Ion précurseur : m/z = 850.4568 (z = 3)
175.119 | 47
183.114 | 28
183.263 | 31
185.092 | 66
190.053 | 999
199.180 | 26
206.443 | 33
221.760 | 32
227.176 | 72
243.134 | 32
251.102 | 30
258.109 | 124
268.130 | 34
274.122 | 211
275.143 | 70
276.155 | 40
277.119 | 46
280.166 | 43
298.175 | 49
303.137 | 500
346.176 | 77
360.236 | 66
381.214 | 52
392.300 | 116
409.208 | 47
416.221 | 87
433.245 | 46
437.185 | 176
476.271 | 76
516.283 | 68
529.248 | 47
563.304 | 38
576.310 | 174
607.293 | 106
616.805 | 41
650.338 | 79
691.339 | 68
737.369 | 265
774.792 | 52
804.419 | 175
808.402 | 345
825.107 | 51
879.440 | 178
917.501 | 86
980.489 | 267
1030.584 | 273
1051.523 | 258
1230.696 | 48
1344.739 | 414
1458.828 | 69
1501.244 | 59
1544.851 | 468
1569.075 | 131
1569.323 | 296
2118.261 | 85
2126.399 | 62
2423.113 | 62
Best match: [+42.0106]-M[+15.9949]LLEPSLYSINSILILDSEGKR, confident, 99%
Mods: acetylation on the N-terminus and oxidation on M1
Matched intensity: 51%
Bonds covered: 13 of 21
Protein's organism: Schistosoma mansoni
Explained peaks: 175.119: y1 | 360.236: y3 | 576.310: y5 | 691.339: y6 | 346.176: y6++ | 804.419: y7 | 917.501: y8 | 1030.584: y9 | 1230.696: y11 | 1344.739: y12 | 1544.851: y14 | 190.053: b1 | 303.137: b2 | 416.221: b3 | 275.143: a2 | 185.092: PS internal | 199.180: LL-CO internal | 227.176: LL internal | 243.134: LE internal | 251.102: YS internal | 280.166: PSL-H2O internal | 298.175: PSL internal
Probably co-isolated: LC[+57.0215]YVALDFEQEMATAASSSSLEK (3+, m/z 850.73): 274.122: b2 | 276.155: y2 | 437.185: b3 | 476.271: y4 | 563.304: y5 | 607.293: b5 | 650.338: y6 | 737.369: y7 | 808.402: y8 | 879.440: y9 | 980.489: y10 | 1051.523: y11

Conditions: In terms of species, the sample is from Schistosoma mansoni. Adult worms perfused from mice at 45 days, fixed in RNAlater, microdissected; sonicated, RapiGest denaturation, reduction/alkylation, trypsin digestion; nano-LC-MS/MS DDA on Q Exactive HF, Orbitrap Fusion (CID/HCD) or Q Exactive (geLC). Sample details: material: esophageal fragment; time: adult, 45 days after mouse infection. The enzyme used for digestion was trypsin.